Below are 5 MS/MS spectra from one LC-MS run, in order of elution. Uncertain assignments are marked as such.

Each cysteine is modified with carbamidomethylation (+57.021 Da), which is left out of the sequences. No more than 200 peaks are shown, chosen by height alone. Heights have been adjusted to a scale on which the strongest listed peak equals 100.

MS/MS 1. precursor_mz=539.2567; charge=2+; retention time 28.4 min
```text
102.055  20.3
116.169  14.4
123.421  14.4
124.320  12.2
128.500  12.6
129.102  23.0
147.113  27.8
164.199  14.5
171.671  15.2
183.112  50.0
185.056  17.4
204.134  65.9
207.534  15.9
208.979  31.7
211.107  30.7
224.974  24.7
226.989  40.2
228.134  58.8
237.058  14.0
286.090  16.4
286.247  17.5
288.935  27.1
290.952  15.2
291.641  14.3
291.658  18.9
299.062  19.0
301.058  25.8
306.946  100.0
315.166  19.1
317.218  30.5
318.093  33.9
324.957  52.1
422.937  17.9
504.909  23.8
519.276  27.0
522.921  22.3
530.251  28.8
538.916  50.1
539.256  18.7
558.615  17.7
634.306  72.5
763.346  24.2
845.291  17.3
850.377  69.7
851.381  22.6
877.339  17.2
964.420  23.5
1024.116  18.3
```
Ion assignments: 147.113 = y1 +K, 204.134 = y2 +G, 317.218 = y3 +L, 519.276 = y5 +SD, 634.306 = y6 +N(deam), 763.346 = y7 +E, 850.377 = y8 +S, 964.420 = y9 +N, 228.134 = b2 +LN, 315.166 = b3 +S, 129.102 = y1-H2O, 211.107 = b2-NH3, 530.251 = parent-H2O++, 539.256 = parent++, 318.093 = int(N(deam)SD), 102.055 = E immonium, 851.381 = y8 isotope
Putative peptide: LNSEN(deam)SDLGK
Match confidence: almost certain

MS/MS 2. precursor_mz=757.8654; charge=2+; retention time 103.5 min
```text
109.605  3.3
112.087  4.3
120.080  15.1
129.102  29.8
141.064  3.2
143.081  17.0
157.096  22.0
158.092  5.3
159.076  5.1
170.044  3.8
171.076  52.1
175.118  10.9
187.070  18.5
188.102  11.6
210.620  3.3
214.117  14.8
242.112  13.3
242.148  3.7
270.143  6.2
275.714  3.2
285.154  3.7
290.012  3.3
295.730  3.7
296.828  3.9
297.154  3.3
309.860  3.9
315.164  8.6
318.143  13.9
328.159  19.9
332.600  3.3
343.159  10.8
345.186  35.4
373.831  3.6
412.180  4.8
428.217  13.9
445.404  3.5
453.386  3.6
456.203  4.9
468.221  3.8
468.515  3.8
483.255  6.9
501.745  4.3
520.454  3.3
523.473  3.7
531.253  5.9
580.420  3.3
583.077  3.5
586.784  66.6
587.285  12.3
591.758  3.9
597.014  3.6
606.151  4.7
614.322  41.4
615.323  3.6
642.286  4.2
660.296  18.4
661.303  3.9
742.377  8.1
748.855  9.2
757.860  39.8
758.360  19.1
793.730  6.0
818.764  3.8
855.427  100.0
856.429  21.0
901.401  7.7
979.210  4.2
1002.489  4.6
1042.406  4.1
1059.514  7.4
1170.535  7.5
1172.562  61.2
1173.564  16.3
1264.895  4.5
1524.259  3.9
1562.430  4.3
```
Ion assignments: 175.118 = y1 +R, 345.186 = y3 +P(ox)G, 614.322 = y6 +P(ox)GV, 742.377 = y8 +GA, 855.427 = y9 +P(ox), 428.217 = y9++, 1002.489 = y10 +F, 1059.514 = y11 +G, 1172.562 = y12 +P(ox), 586.784 = y12++, 157.096 = b2 +GV, 214.117 = b3 +G, 343.159 = b4 +E, 456.203 = b5 +P(ox), 660.296 = b7 +GF, 901.401 = b10 +P(ox)GA, 1170.535 = b13 +P(ox)GV, 158.092 = y1-NH3, 328.159 = y3-NH3, 642.286 = b7-H2O, 129.102 = a2, 315.164 = a4, 748.855 = parent-H2O++, 757.860 = parent++, 143.081 = int(P(ox)G-CO), 159.076 = int(GE-CO), 171.076 = int(P(ox)G), 187.070 = int(GE), 242.112 = int(P(ox)GA), 270.143 = int(P(ox)GV), 318.143 = int(P(ox)GF), 412.180 = int(P(ox)GAP(ox)G), 112.087 = R-NH3 immonium, 120.080 = F immonium, 587.285 = y12++ isotope, 615.323 = y6 isotope, 661.303 = b7 isotope, 758.360 = parent++ isotope, 856.429 = y9 isotope, 1173.564 = y12 isotope
Putative peptide: GVGEP(ox)GFP(ox)GAP(ox)GVP(ox)GR
Match confidence: more likely than not

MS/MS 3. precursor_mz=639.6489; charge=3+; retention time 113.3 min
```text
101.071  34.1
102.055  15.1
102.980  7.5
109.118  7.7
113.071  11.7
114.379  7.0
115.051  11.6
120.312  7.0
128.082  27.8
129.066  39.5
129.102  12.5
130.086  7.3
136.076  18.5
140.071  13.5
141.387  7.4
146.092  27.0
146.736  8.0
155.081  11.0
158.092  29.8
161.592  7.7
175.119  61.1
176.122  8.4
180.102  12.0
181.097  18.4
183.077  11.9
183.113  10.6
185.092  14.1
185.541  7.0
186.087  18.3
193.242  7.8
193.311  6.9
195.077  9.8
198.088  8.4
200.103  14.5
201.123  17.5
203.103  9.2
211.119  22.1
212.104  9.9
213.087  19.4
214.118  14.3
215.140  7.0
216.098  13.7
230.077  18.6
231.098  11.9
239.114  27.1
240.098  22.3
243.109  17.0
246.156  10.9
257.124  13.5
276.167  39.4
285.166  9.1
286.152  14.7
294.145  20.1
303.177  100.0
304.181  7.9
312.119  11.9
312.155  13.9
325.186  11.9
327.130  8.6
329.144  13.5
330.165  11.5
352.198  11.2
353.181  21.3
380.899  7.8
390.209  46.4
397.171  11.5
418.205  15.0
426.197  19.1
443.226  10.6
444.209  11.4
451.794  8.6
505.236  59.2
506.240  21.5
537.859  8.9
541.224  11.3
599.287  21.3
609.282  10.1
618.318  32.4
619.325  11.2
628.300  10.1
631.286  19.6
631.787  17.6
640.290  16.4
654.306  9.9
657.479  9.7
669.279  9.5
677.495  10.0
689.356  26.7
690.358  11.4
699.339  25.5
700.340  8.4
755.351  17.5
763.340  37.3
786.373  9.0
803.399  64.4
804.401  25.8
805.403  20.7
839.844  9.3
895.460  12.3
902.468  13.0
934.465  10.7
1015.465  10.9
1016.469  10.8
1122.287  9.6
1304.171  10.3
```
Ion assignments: 175.119 = y1 +R, 276.167 = y2 +T, 390.209 = y3 +N, 505.236 = y4 +N(deam), 618.318 = y5 +I, 689.356 = y6 +A, 803.399 = y7 +N, 902.468 = y8 +V, 231.098 = b2 +ET, 330.165 = b3 +V, 444.209 = b4 +N, 1015.465 = b9, 158.092 = y1-NH3, 786.373 = y7-NH3, 443.226 = y8-NH3++, 213.087 = b2-H2O, 312.155 = b3-H2O, 426.197 = b4-H2O, 541.224 = b5-H2O, 654.306 = b6-H2O, 755.351 = b7-H2O, 102.055 = a1, 203.103 = a2, 329.144 = int(VND), 101.071 = Q immonium, 176.122 = y1 isotope, 506.240 = y4 isotope, 619.325 = y5 isotope, 690.358 = y6 isotope, 804.401 = y7 isotope, 805.403 = y7 2nd isotope, 1016.469 = b9 isotope
Putative peptide: ETVNDLTNQVNAIN(deam)NTR
Match confidence: highly likely
Could also be: ETVNDLTNQVNAINN(deam)TR (less likely)

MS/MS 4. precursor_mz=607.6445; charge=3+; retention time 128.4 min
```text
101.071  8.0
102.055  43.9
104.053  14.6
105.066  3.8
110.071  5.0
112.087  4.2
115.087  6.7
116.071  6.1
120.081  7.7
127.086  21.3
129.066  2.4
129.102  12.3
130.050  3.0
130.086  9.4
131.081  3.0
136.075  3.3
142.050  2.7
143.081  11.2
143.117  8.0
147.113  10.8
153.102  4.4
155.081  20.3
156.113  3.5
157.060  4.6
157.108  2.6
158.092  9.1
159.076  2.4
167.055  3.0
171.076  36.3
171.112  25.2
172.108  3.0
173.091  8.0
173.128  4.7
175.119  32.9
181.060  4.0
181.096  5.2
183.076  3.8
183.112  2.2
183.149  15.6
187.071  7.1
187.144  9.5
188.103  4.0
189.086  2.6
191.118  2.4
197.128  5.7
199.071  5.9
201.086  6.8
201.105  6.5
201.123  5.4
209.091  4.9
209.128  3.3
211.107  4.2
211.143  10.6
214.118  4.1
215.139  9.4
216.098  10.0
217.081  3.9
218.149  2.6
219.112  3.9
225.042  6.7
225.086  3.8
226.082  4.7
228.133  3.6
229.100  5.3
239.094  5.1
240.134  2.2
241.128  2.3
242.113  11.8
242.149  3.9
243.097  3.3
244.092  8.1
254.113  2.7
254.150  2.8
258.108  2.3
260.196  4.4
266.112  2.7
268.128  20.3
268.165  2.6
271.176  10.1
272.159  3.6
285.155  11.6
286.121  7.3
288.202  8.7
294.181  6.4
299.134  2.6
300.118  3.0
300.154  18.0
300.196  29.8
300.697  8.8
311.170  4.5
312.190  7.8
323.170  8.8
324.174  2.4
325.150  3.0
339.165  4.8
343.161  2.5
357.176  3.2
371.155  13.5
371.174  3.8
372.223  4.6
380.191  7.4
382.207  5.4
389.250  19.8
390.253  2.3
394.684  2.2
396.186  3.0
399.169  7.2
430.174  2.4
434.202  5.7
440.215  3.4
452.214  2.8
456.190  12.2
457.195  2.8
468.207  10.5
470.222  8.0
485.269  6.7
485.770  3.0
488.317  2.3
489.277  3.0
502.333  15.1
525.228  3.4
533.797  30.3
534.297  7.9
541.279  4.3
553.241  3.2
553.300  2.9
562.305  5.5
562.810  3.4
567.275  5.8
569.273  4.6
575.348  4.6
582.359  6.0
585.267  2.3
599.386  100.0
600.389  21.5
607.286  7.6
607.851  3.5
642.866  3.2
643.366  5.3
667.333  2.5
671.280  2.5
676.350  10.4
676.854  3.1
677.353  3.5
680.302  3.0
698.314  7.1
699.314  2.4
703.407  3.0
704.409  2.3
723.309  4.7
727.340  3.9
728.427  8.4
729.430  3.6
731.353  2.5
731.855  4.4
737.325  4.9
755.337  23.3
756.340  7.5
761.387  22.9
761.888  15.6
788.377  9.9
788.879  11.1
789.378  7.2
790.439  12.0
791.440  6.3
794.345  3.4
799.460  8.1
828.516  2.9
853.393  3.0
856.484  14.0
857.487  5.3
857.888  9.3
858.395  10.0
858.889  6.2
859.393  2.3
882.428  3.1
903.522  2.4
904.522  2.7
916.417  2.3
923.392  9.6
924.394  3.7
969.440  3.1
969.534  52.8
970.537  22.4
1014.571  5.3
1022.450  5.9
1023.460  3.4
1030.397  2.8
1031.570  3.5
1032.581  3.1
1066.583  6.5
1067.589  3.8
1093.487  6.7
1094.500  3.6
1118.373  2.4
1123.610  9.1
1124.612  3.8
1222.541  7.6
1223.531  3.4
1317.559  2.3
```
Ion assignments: 175.119 = y1 +R, 288.202 = y2 +L, 389.250 = y3 +T, 502.333 = y4 +L, 599.386 = y5 +P, 300.196 = y5++, 728.427 = y6 +E, 799.460 = y7 +A, 856.484 = y8 +G, 969.534 = y9 +P(ox), 485.269 = y9++, 1066.583 = y10 +P, 533.797 = y10++, 1123.610 = y11 +G, 562.305 = y11++, 676.350 = y13++ +PM, 761.387 = y15++ +P(ox)G, 171.112 = b2 +IG, 300.154 = b3 +E, 470.222 = b5 +P(ox)G, 567.275 = b6 +P, 698.314 = b7 +M, 755.337 = b8 +G, 1022.450 = b11 +PP(ox)G, 1093.487 = b12 +A, 1222.541 = b13 +E, 157.108 = y1-H2O, 158.092 = y1-NH3, 271.176 = y2-NH3, 372.223 = y3-NH3, 582.359 = y5-NH3, 553.300 = y11-H2O++, 153.102 = b2-H2O, 452.214 = b5-H2O, 680.302 = b7-H2O, 737.325 = b8-H2O, 143.117 = a2, 272.159 = a3, 727.340 = a8, 101.071 = int(GA-CO), 127.086 = int(GP-CO), 129.066 = int(GA), 143.081 = int(P(ox)G-CO), 155.081 = int(GP), 159.076 = int(GE-CO), 171.076 = int(P(ox)G), 173.091 = int(AE-CO), 183.076 = int(AE-H2O), 183.112 = int(PP(ox)-CO), 183.149 = int(PL-CO), 187.071 = int(GE), 187.144 = int(LT-CO), 197.128 = int(LT-H2O), 201.086 = int(AE), 201.105 = int(PM-CO), 211.107 = int(PP(ox)), 211.143 = int(PL), 215.139 = int(LT), 225.086 = int(EP(ox)-H2O), 229.100 = int(PM), 242.113 = int(P(ox)GA), 243.097 = int(EP(ox)), 258.108 = int(GAE), 268.128 = int(P(ox)GP), 286.121 = int(GPM), 294.181 = int(PLT-H2O), 300.118 = int(GEP(ox)), 312.190 = int(PLT), 325.150 = int(GPP(ox)G), 339.165 = int(PP(ox)GA), 371.155 = int(P(ox)GAE), 399.169 = int(P(ox)GPM), 456.190 = int(P(ox)GPMG), 468.207 = int(PP(ox)GAE), 553.241 = int(P(ox)GPMGP), 102.055 = E immonium, 104.053 = M immonium, 112.087 = R-NH3 immonium, 300.697 = y5++ isotope, 390.253 = y3 isotope, 457.195 = int(P(ox)GPMG) isotope, 485.770 = y9++ isotope, 534.297 = y10++ isotope, 562.810 = y11++ isotope, 600.389 = y5 isotope, 676.854 = y13++ isotope, 677.353 = y13++ 2nd isotope, 699.314 = b7 isotope, 729.430 = y6 isotope, 756.340 = b8 isotope, 761.888 = y15++ isotope, 857.487 = y8 isotope, 970.537 = y9 isotope, 1023.460 = b11 isotope, 1067.589 = y10 isotope, 1094.500 = b12 isotope, 1124.612 = y11 isotope
Putative peptide: IGEP(ox)GPMGPP(ox)GAEPLTLR
Match confidence: more likely than not

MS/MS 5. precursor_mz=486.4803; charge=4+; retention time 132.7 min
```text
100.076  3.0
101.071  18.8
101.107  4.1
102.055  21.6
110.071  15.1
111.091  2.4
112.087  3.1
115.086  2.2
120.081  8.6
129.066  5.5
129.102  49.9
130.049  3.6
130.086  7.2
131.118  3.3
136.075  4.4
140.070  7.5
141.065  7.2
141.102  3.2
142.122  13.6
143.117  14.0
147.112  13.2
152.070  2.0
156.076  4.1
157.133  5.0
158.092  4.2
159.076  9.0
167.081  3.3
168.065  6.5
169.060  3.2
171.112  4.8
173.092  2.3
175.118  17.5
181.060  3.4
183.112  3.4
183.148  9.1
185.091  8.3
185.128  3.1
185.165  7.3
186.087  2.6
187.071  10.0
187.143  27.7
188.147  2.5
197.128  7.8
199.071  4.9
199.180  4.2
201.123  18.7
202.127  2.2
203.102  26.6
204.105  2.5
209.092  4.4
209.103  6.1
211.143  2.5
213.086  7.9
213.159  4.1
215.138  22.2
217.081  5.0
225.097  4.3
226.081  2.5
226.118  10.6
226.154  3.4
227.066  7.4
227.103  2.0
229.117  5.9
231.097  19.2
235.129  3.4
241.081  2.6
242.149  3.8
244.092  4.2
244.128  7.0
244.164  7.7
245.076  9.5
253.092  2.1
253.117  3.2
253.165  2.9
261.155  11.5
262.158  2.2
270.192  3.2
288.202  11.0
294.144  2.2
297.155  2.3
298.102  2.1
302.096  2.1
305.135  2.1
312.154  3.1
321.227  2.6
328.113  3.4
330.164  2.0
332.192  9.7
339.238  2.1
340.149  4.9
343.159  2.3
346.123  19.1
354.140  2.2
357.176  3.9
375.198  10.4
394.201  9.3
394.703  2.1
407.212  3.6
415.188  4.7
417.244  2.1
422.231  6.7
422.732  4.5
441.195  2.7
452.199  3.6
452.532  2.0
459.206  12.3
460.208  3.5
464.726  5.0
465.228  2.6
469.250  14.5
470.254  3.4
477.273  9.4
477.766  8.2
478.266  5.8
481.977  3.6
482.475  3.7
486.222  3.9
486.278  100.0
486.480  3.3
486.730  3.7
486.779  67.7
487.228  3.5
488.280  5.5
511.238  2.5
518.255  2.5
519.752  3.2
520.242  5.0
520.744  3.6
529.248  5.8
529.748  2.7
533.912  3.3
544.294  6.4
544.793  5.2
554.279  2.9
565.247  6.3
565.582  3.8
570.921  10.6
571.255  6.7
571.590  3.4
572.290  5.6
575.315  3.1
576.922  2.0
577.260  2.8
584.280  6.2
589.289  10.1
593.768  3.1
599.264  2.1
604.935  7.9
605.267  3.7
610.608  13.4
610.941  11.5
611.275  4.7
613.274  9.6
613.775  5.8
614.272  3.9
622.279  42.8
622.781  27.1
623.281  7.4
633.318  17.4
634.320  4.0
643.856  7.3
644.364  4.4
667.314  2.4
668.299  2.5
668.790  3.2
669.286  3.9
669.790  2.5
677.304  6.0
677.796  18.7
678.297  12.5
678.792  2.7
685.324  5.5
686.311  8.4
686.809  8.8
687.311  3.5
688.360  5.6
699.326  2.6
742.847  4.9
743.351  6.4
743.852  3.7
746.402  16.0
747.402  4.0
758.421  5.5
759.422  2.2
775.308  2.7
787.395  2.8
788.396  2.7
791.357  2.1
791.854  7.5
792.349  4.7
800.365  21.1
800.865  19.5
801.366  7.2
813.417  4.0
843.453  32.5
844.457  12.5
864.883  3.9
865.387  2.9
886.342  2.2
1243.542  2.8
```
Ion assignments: 147.112 = y1 +K, 261.155 = y2 +N, 332.192 = y3 +A, 469.250 = y4 +H, 235.129 = y4++, 584.280 = y5 +N(deam), 685.324 = y6 +T, 813.417 = y7 +K, 407.212 = y7++, 464.726 = y8++ +D, 529.248 = y9++ +E, 593.768 = y10++ +E, 1243.542 = y11 +G, 622.279 = y11++, 415.188 = y11+++, 686.311 = y12++ +Q, 742.847 = y13++ +L, 800.365 = y14++ +D, 533.912 = y14+++, 864.883 = y15++ +E, 576.922 = y15+++, 610.608 = y16+++ +T, 215.138 = b2 +IT, 459.206 = b4 +ED, 572.290 = b5 +L, 129.102 = y1-H2O, 130.086 = y1-NH3, 244.128 = y2-NH3, 667.314 = y6-H2O, 668.299 = y6-NH3, 520.242 = y9-H2O++, 613.274 = y11-H2O++, 677.304 = y12-H2O++, 677.796 = y12-NH3++, 791.357 = y14-H2O++, 791.854 = y14-NH3++, 197.128 = b2-H2O, 441.195 = b4-H2O, 554.279 = b5-H2O, 187.143 = a2, 544.294 = a5, 481.977 = parent-H2O++++, 486.480 = parent++++, 328.113 = int(TED-H2O), 346.123 = int(TED), 354.140 = int(TN(deam)H), 357.176 = int(DLQ), 101.071 = Q immonium, 101.107 = K immonium, 102.055 = E immonium, 110.071 = H immonium, 188.147 = a2 isotope, 262.158 = y2 isotope, 460.208 = b4 isotope, 465.228 = y8++ isotope, 470.254 = y4 isotope, 486.730 = parent++++ isotope, 520.744 = y9-H2O++ isotope, 529.748 = y9++ isotope, 577.260 = y15+++ isotope, 610.941 = y16+++ isotope, 611.275 = y16+++ 2nd isotope, 613.775 = y11-H2O++ isotope, 614.272 = y11-H2O++ 2nd isotope, 622.781 = y11++ isotope, 623.281 = y11++ 2nd isotope, 678.297 = y12-NH3++ isotope, 686.809 = y12++ isotope, 687.311 = y12++ 2nd isotope, 743.351 = y13++ isotope, 743.852 = y13++ 2nd isotope, 792.349 = y14-NH3++ isotope, 800.865 = y14++ isotope, 801.366 = y14++ 2nd isotope, 865.387 = y15++ isotope
Putative peptide: ITEDLQGEEDKTN(deam)HANK
Match confidence: almost certain

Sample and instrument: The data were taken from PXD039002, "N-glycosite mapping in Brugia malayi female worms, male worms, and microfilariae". Source organism: Brugia malayi. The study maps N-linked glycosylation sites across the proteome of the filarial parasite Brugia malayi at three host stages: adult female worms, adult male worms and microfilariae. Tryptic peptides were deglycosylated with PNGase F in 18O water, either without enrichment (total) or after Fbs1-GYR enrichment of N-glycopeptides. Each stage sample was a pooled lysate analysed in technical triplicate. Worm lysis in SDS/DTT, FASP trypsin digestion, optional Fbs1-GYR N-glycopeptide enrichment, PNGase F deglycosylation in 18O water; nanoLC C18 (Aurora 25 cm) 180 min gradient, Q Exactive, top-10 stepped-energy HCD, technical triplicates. Enzyme: trypsin. The instrument in this experiment was Q Exactive.